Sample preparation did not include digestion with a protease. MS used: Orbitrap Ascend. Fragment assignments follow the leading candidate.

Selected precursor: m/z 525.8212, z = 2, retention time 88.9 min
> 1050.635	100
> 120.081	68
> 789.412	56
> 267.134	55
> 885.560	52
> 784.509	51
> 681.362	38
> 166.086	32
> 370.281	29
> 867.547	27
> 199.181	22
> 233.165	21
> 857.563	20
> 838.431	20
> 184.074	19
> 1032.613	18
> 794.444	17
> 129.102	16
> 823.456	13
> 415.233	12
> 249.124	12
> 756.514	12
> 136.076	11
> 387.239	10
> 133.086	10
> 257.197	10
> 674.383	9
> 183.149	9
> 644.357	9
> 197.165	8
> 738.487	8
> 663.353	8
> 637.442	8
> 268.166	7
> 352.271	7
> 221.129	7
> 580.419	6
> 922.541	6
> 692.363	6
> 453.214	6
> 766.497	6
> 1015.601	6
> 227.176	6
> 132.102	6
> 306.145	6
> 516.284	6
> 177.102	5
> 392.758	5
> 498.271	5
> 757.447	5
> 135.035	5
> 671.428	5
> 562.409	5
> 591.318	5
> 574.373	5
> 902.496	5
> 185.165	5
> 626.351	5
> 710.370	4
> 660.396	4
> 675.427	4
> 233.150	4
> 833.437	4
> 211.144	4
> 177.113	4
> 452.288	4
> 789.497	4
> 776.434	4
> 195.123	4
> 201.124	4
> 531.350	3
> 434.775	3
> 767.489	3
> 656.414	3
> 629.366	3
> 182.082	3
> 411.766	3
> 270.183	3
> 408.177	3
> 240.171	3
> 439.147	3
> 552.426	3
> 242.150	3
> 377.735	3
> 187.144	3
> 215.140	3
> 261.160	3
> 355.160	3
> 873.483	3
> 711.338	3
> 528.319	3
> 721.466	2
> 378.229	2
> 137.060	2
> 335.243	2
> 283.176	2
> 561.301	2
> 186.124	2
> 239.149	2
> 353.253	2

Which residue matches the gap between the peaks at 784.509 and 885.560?
The interval measures 101.051 and matches threonine (T), residue mass 101.048.

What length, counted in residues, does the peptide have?
Number of residues: 9.

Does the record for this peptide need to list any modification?
No, none.

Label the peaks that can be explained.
[(120.081, "F immonium"), (166.086, "y1"), (183.149, "internal LP-CO"), (211.144, "internal LP"), (240.171, "b2-NH3"), (249.124, "y2-H2O"), (257.197, "b2"), (267.134, "y2"), (268.166, "internal PLG"), (306.145, "internal GFT"), (352.271, "b3-H2O"), (353.253, "b3-NH3"), (370.281, "b3"), (392.758, "b7++"), (415.233, "internal PLGF"), (453.214, "y4-H2O"), (516.284, "internal PLGFT"), (552.426, "a5"), (562.409, "b5-H2O"), (580.419, "b5"), (637.442, "b6"), (663.353, "y6-H2O"), (681.362, "y6"), (756.514, "a7"), (766.497, "b7-H2O"), (767.489, "b7-NH3"), (776.434, "y7-H2O"), (784.509, "b7"), (794.444, "y7"), (857.563, "a8"), (867.547, "b8-H2O"), (885.560, "b8"), (922.541, "y8"), (1050.635, "precursor")]

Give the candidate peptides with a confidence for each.
KKLPLGFTF [0.99]

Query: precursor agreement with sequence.
Referenced to the computed m/z of 525.8210, the error is +0.5 ppm.

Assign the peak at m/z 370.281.
It is b3 at m/z 370.281: the first 3 residues (KKL), charge 1+.

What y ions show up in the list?
y1, y2, y6, y7 and y8.

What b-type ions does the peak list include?
b2, b3, b5, b6, b7 and b8.